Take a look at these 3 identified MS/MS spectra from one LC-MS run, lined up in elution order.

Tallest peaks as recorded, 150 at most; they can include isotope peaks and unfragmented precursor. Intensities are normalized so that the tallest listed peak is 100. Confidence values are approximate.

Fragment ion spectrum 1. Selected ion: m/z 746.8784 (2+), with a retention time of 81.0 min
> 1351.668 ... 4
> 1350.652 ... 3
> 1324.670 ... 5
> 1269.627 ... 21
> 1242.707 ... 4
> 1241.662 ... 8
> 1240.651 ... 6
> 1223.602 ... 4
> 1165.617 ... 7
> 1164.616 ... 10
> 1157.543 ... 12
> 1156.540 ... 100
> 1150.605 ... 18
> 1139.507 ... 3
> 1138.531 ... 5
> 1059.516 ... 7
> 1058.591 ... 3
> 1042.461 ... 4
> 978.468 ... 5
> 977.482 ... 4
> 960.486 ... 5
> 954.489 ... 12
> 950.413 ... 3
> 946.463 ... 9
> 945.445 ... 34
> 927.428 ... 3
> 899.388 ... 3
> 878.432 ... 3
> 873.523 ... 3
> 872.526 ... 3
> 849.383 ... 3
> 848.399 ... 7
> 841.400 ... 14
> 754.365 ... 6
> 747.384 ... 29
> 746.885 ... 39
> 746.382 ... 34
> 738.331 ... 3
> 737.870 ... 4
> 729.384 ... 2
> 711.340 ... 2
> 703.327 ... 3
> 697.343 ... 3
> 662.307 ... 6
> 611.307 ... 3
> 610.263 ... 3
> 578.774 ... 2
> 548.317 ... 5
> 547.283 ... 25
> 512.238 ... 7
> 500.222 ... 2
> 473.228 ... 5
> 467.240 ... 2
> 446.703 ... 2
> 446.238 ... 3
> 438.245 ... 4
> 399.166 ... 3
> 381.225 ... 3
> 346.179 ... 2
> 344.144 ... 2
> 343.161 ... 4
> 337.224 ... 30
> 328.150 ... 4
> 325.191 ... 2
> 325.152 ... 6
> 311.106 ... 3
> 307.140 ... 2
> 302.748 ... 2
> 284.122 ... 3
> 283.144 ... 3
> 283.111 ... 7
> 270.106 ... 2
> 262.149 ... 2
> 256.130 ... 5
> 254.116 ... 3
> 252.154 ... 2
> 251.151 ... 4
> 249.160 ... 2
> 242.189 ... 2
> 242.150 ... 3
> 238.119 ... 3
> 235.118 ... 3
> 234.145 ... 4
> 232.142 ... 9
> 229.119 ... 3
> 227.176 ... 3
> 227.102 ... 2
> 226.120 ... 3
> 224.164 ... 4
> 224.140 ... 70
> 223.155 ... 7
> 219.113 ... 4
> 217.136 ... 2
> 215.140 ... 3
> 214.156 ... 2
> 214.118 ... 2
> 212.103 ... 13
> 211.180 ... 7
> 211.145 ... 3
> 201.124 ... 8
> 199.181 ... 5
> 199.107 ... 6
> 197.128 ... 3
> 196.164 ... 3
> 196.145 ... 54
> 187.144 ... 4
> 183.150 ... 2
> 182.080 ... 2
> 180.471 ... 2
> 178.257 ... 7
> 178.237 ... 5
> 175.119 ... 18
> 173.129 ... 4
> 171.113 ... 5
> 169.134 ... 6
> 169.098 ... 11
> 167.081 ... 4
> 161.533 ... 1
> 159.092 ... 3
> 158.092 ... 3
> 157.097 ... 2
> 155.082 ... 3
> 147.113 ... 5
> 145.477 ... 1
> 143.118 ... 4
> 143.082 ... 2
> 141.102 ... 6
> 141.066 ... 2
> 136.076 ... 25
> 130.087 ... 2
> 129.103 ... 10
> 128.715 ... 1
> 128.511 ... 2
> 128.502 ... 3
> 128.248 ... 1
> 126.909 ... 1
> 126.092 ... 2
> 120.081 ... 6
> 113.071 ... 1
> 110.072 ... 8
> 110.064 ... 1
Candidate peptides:
- PASSPVLSGGMAGPHK	very likely, 90%
Precursor error: -5.5 ppm; Explained intensity: 19%
Ion assignments:
imm(H): 110.07
y1-H2O: 129.10
y1-NH3: 130.09
a2: 141.10
y1: 147.11
b2: 169.10
b3-H2O: 238.12
b3: 256.13
b4-H2O: 325.15
b4: 343.16
y3: 381.23
y4: 438.25
y7: 697.34
parent++: 746.89
parent++ iso1: 747.38
y8: 754.37
y9: 841.40
y10: 954.49
y12: 1150.61
y14: 1324.67

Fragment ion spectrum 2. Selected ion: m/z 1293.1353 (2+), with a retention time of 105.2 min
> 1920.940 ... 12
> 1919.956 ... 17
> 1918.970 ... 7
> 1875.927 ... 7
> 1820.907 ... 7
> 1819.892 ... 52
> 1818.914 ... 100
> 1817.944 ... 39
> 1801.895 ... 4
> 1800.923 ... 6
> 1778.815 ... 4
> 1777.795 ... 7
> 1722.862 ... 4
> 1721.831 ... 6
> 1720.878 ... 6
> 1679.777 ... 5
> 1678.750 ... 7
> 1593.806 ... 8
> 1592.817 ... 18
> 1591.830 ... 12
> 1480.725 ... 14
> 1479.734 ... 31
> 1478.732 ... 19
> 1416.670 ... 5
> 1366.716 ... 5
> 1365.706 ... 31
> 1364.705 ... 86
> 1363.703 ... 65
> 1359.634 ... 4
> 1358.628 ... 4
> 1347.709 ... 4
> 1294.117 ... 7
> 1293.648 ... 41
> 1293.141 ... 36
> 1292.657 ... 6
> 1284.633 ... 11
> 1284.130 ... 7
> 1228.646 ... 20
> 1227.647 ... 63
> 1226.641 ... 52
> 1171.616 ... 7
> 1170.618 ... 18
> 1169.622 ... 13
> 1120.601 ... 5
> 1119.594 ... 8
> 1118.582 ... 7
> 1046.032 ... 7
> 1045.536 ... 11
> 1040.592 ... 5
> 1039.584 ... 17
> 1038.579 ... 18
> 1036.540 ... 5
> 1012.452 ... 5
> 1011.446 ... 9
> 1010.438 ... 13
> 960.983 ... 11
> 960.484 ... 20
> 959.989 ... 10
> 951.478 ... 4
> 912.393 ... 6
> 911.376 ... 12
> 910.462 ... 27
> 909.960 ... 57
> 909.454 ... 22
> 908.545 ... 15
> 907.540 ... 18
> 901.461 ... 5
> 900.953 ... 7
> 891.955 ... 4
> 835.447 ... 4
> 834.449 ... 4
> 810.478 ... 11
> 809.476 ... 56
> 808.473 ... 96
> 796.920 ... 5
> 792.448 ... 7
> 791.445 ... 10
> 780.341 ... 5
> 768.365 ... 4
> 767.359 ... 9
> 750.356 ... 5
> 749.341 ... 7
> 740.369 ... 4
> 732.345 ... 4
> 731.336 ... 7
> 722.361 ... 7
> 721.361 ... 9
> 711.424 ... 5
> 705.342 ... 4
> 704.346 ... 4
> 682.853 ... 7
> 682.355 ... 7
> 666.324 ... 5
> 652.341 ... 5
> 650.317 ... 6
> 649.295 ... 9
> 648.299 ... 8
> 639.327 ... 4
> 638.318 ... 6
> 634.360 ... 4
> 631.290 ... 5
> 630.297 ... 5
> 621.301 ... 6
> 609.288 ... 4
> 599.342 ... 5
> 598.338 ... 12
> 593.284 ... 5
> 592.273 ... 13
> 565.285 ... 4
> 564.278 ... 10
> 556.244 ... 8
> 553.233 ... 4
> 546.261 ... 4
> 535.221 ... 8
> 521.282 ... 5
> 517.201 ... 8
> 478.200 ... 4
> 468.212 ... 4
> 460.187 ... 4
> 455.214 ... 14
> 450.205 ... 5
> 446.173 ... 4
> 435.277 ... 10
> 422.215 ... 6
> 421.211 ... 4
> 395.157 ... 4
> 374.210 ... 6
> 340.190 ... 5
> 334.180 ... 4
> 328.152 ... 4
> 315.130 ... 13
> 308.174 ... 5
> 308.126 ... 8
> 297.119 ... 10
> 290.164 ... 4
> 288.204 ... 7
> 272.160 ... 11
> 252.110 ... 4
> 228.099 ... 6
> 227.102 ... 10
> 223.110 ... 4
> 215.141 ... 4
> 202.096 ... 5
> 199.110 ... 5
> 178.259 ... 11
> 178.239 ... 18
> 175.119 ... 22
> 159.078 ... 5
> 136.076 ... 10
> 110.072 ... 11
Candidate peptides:
- ASSSYGLTPELDHGMMVPLYFLR selected as M+1	near certain, 99%
Explained intensity: 63%
Ion assignments:
imm(H): 110.07
imm(Y): 136.08
b2: 159.08
y1: 175.12
b3-H2O: 228.10
GLT internal: 272.16
y2: 288.20
SYG internal: 308.13
b4-H2O: 315.13
TPE internal: 328.15
PEL internal: 340.19
PLY internal: 374.21
SSYG internal: 395.16
SYGL internal: 421.21
y3: 435.28
PELD internal: 455.21
b5-H2O: 478.20
b6-H2O: 535.22
b6: 553.23
PELDH internal: 592.27
y4: 598.34
y4 iso1: 599.34
PLYFL internal: 634.36
a7: 638.32
a7 iso1: 639.33
b7-H2O: 648.30
PELDHG internal: 649.30
b7: 666.32
y11++: 682.36
y11++ iso1: 682.85
y5: 711.42
b8-H2O: 749.34
b8: 767.36
b8 iso1: 768.37
y6-NH3: 791.45
y6-NH3 iso1: 792.45
y6: 808.47
y6 iso1: 809.48
y6 iso2: 810.48
y15-NH3++: 900.95
y15-NH3++ iso1: 901.46
y7: 907.54
y7 iso1: 908.55
y15++: 909.45
y15++ iso1: 909.96
y15++ iso2: 910.46
y16-NH3++: 951.48
y16++: 959.99
y16++ iso1: 960.48
y16++ iso2: 960.98
y18-NH3++: 1036.54
y8: 1038.58
y8 iso1: 1039.58
y8 iso2: 1040.59
y9: 1169.62
y9 iso1: 1170.62
y9 iso2: 1171.62
y10: 1226.64
y10 iso1: 1227.65
y10 iso2: 1228.65
parent-NH3++: 1284.13
parent-NH3++ iso1: 1284.63
b13: 1358.63
b13 iso1: 1359.63
y11: 1363.70
y11 iso1: 1364.71
y11 iso2: 1365.71
y11 iso3: 1366.72
y12: 1478.73
y12 iso1: 1479.73
y12 iso2: 1480.73
y13: 1591.83
y14: 1720.88
y15: 1817.94
y16: 1918.97

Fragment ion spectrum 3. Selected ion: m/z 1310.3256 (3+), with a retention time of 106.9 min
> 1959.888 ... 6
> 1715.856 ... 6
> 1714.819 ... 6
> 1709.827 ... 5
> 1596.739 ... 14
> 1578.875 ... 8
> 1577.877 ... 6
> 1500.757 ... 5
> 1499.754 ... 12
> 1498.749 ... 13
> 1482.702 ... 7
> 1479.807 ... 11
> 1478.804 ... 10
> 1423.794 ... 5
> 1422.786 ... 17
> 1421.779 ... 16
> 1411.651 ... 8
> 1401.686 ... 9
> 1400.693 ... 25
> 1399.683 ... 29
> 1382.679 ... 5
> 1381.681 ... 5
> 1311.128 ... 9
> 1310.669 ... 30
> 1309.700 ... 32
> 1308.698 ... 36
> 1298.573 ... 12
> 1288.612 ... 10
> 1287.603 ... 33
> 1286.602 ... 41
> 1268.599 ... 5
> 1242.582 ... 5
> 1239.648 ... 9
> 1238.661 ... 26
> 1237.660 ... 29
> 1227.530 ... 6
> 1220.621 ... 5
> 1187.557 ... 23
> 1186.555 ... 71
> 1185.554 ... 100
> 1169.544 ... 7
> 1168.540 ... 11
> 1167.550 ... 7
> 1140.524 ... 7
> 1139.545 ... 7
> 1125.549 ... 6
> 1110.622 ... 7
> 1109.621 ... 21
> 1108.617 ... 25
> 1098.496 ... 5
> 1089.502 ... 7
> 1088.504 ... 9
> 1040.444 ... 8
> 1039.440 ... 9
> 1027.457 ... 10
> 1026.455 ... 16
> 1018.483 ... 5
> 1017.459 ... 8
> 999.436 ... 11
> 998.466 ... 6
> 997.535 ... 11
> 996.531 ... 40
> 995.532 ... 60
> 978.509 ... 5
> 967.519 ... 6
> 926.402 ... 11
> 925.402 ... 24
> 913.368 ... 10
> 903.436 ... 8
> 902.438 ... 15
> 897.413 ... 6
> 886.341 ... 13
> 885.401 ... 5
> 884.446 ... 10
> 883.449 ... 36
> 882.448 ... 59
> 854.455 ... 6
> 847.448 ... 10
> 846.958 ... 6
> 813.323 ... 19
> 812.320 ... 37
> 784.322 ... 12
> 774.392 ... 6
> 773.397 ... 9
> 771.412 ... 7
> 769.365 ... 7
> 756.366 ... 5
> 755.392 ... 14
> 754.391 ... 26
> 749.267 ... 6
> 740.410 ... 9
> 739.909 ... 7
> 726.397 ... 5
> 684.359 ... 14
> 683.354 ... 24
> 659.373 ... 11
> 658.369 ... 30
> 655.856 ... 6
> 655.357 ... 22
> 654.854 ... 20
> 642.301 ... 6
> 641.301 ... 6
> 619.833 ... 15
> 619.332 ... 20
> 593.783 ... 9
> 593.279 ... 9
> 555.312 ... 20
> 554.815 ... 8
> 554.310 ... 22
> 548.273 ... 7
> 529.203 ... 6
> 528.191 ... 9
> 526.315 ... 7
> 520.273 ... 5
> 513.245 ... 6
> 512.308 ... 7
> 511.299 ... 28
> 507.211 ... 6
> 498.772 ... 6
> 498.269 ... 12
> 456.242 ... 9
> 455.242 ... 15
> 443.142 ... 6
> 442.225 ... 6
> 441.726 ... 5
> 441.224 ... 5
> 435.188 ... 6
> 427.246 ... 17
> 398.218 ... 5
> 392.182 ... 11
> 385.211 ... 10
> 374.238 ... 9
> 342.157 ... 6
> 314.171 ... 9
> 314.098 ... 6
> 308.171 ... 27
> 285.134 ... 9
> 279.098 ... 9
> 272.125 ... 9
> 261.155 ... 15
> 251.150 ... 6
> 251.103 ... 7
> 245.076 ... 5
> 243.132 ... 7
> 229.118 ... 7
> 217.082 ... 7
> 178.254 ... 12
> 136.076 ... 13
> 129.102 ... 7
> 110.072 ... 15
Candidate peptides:
- IGHFVEAQILEALGVDYIDESEVLTPADEDFHINK selected as M+2	near certain, 99%
Explained intensity: 77%
Ion assignments:
imm(H): 110.07
y1-H2O: 129.10
imm(Y): 136.08
ES internal: 217.08
VE internal: 229.12
LE internal: 243.13
DE internal: 245.08
DY-CO internal: 251.10
HI internal: 251.15
y2: 261.16
GVD internal: 272.13
DY internal: 279.10
HF internal: 285.13
b3: 308.17
LEA internal: 314.17
GHF internal: 342.16
y3: 374.24
LGVD internal: 385.21
DYI internal: 392.18
FHI internal: 398.22
a4: 427.25
GVDY internal: 435.19
GHFV internal: 441.22
b4: 455.24
b4 iso1: 456.24
b9++: 498.27
b9++ iso1: 498.77
DYID internal: 507.21
y4: 511.30
HFVE internal: 513.25
a5: 526.32
PADED internal: 528.19
EDFH internal: 529.20
b5: 554.31
b5 iso1: 555.31
y10++: 593.28
y10++ iso1: 593.78
b11++: 619.33
b11++ iso1: 619.83
b12++: 654.85
a6: 655.36
y5: 658.37
y5 iso1: 659.37
b6: 683.35
b6 iso1: 684.36
a7: 726.40
b14++: 739.91
b14++ iso1: 740.41
b7: 754.39
b7 iso1: 755.39
y6-NH3: 756.37
y6: 773.40
b16++: 846.96
a8: 854.46
b8: 882.45
b8 iso1: 883.45
b8 iso2: 884.45
y7-NH3: 885.40
y7: 902.44
y7 iso1: 903.44
b9-NH3: 978.51
b9: 995.53
b9 iso1: 996.53
b9 iso2: 997.54
y8: 1017.46
y9: 1088.50
y9 iso1: 1089.50
b10: 1108.62
b10 iso1: 1109.62
b10 iso2: 1110.62
y10-H2O: 1167.55
y10-NH3: 1168.54
y10-NH3 iso1: 1169.54
y10: 1185.55
y10 iso1: 1186.56
y10 iso2: 1187.56
b11-NH3: 1220.62
b11: 1237.66
b11 iso1: 1238.66
y11-H2O: 1268.60
y11: 1286.60
y11 iso1: 1287.60
y11 iso2: 1288.61
b12: 1308.70
b12 iso1: 1309.70
y12-H2O: 1381.68
y12-NH3: 1382.68
y12: 1399.68
y12 iso1: 1400.69
y12 iso2: 1401.69
b13: 1421.78
b13 iso1: 1422.79
b13 iso2: 1423.79
b14: 1478.80
b14 iso1: 1479.81
y13: 1498.75
y13 iso1: 1499.75
y13 iso2: 1500.76
b15: 1577.88
b15 iso1: 1578.88
y15: 1714.82

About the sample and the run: Sample species: Moorella thermoacetica ATCC 39073. Recorded for this sample: strain: ATCC 39073. Digestion protease: trypsin. The spectra come from Orbitrap Fusion Lumos, and fragmentation was by HCD.